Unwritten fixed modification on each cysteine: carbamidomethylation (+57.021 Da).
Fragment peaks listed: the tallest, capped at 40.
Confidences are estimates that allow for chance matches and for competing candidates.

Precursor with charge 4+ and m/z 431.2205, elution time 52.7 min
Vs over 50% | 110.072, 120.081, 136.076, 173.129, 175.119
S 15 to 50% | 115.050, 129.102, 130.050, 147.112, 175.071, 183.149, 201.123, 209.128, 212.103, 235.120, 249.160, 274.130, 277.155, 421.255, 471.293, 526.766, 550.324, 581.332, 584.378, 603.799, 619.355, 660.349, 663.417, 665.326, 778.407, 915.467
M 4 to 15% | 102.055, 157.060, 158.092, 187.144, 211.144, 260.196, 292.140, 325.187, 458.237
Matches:
  DSSILGPHHLDEFVR (99%)
Elemental formula: C76H116N22O24; Precursor mass error: -0.2 ppm; Intensity explained: 40%; Backbone bonds with an ion: 8 of 14; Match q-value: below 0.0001
Fragment assignments: 175.119: y1, 421.255: y3, 665.326: y5, 778.407: y6, 915.467: y7, 458.237: y7++, 526.766: y8++, 603.799: y10++, 660.349: y11++, 158.092: y1-NH3, 175.071: a2, 292.140: int. GPH, 102.055: immonium E, 110.072: immonium H, 120.081: immonium F

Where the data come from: Source species: Mus musculus. Sample details: strain: C57BL/6J; material: hippocampus; time: 7 days after status epilepticus induction. Peptides were generated by digestion with trypsin. Recorded on Q Exactive.